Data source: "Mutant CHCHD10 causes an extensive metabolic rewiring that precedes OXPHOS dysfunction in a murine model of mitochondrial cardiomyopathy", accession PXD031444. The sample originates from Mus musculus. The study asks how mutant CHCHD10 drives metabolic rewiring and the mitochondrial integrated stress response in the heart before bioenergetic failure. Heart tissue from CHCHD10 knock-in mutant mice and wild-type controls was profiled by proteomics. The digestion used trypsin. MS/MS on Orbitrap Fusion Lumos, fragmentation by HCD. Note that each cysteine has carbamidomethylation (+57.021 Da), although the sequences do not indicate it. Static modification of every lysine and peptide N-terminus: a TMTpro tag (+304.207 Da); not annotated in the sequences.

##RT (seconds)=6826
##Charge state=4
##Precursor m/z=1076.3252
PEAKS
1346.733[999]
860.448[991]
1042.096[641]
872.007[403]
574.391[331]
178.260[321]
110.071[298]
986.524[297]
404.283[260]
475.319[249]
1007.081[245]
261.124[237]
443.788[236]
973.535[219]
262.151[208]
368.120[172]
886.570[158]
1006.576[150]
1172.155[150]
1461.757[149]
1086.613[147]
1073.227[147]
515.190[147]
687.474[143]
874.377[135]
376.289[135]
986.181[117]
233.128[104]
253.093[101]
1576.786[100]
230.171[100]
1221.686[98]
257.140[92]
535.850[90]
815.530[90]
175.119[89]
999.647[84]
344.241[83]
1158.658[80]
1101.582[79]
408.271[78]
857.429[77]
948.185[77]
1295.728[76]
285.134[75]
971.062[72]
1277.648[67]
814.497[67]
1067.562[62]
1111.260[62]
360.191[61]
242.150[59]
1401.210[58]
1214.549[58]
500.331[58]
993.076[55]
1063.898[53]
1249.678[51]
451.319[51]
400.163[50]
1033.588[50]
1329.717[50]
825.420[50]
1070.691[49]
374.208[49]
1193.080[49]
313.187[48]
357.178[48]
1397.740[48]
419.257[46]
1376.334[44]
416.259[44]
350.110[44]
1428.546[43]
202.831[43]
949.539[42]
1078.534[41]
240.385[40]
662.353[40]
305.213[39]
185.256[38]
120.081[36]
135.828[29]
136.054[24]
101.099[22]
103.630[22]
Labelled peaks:
y1	175.119
y2	262.151
y6	662.353
y8	860.448
y9	973.535
y10	1086.613
y11	1249.678
y12	1346.733
y13	1461.757
y14	1576.786
y15++	857.429
b1	404.283
b2	475.319
b3	574.391
b4	687.474
b5	815.530
b6	886.570
b7	999.647
b8	1070.691
b13++	814.497
b14++	872.007
b16++	971.062
b17++	1006.576
b18++	1042.096
b20++	1172.155
b21++	1221.686
b25+++	986.181
y12-NH3	1329.717
b18-NH3++	1033.588
a1	376.289
PY-CO internal	233.128
LQ internal	242.150
HD internal	253.093
FH-CO internal	257.140
PY internal	261.124
FH internal	285.134
LQA internal	313.187
PTSA internal	357.178
PYV internal	360.191
HDD internal	368.120
PYL internal	374.208
FHD internal	400.163
FHDD internal	515.190
Imm-H	110.071
Imm-F	120.081
intact tag	305.213
b25+++ isotope	986.524
b17++ isotope	1007.081
Proposed peptide: VAVLQALASTVNRDPTAAPYVFHDDPYLIPTSALESR (99%)
Elemental formula: C188[13C]7H306N48[15N]2O59; Matched intensity: 76%; Bonds covered: 26 of 36; Source protein: Small ribosomal subunit protein mS39 (Ptcd3, Q14C51); Residues: 69-105; Taxon: Mus musculus